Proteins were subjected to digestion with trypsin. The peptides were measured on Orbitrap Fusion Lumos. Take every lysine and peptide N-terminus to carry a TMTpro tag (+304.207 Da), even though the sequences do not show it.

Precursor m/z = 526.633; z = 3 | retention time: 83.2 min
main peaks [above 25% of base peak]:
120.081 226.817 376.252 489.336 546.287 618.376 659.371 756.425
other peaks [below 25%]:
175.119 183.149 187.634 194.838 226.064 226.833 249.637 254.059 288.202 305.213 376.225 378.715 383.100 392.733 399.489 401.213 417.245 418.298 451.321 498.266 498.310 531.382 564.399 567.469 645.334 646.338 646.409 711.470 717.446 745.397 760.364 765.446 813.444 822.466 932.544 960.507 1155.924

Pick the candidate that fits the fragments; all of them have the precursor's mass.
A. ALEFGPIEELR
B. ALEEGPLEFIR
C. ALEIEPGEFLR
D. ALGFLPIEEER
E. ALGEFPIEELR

A. A count of matched b and y ions gives 14 for A, 6 for B, 6 for C, 3 for D and 10 for E.

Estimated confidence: 99%
Assignments: y1 +R (175.119); y2 +L (288.202); y3 +E (417.245); y4 +E (546.287); y5 +I (659.371); y6 +P (756.425); y6^2+ (378.715); y7 +G (813.444); y8 +F (960.507); b1 +A (376.252); b2 +L (489.336); b3 +E (618.376); b4 +F (765.446); b5 +G (822.466); immonium F (120.081); intact tag (305.213)